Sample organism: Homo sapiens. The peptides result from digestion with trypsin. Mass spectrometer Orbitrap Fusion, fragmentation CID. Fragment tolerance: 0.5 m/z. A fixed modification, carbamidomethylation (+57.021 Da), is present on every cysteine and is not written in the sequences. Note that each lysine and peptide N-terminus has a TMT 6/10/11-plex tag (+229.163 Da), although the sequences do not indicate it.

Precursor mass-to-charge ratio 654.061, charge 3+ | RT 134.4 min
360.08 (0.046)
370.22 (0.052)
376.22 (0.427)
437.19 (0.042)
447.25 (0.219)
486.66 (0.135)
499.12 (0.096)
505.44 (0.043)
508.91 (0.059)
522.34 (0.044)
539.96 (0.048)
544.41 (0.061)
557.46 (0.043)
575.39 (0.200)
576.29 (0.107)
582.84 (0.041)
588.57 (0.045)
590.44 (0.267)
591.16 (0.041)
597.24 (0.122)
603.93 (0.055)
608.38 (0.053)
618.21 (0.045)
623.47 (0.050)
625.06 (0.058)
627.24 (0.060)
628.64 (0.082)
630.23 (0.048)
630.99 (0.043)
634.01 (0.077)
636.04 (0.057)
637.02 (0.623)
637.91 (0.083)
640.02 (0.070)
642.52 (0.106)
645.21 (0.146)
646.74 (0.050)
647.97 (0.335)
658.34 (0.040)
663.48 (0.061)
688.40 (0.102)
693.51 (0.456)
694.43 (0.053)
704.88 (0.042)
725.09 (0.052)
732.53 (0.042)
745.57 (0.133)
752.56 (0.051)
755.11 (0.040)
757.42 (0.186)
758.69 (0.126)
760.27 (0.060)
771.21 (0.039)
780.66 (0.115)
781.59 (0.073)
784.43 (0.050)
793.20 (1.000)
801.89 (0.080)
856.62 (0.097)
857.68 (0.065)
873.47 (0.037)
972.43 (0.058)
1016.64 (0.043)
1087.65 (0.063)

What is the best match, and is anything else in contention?
ITITVVCAQGLQAK
Match confidence: near certain

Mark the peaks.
{"b13++": 793.20, "b10++": 637.02, "b11++": 693.51, "y1+": 376.22, "precursor-H2O+++": 647.97, "y2+": 447.25, "y3+": 575.39, "b5+ or b12++": 757.42, "y5+": 745.57, "y12++": 758.69, "y4+": 688.40, "b6+": 856.62, "b6+ iso1": 857.68, "b8+": 1087.65, "b9++": 608.38, "b7+": 1016.64, "b4+": 658.34, "y6+": 873.47}

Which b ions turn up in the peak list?
b4, b6, b7, b8, b9, b10, b11 and b13.

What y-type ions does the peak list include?
y1, y2, y3, y4, y5, y6 and y12.